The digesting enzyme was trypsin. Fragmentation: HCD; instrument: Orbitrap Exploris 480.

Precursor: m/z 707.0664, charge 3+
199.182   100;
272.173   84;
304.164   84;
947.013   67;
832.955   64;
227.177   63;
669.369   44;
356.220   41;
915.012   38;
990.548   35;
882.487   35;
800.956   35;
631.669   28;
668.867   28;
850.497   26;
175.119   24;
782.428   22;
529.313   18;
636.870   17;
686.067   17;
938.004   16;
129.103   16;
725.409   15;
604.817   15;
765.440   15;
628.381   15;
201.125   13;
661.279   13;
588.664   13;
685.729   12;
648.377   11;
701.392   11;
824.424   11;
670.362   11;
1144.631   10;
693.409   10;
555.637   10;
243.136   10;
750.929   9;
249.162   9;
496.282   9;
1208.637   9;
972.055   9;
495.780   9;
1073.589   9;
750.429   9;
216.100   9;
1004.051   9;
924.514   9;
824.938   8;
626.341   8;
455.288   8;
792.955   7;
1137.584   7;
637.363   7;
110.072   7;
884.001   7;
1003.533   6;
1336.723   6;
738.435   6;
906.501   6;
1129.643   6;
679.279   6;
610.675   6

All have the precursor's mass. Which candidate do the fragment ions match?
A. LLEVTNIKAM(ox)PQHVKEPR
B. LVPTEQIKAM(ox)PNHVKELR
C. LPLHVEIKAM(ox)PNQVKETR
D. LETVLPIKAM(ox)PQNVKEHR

Answer: A
Per candidate, the matched b and y ions number 22 for A, 2 for B, 2 for C and 5 for D.

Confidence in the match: 0.99
Marked peaks: y1+ 175.12 | y2+ 272.17 | y4+ 529.31 | y5+ 628.38 | y6+ 765.44 | y8+ 990.55 | y8++ 495.78 | y9+ 1137.58 | y10+ 1208.64 | y10++ 604.82 | y11+ 1336.72 | y11++ 668.87 | y12++ 725.41 | y13++ 782.43 | y14++ 832.96 | y15++ 882.49 | y15+++ 588.66 | y16++ 947.01 | b2+ 227.18 | b3+ 356.22 | b4+ 455.29 | b10+ 1129.64 | b16++ 924.51 | y9-CH4SO+ 1073.59 | y10-CH4SO+ 1144.63 | y11-CH4SO++ 636.87 | y12-CH4SO++ 693.41 | y13-CH4SO++ 750.43 | y14-CH4SO++ 800.96 | y16-CH4SO++ 915.01 | y16-H2O++ 938.00 | b12-NH3++ 669.37 | a2+ 199.18 | p-CH4SO+++ 685.73 | p-NH3+++ 701.39 | int. VT 201.13 | int. TN 216.10 | int. LE 243.14 | Imm-H 110.07 | y8++ isotope 496.28 | p-CH4SO+++ isotope 686.07 | y13-CH4SO++ isotope 750.93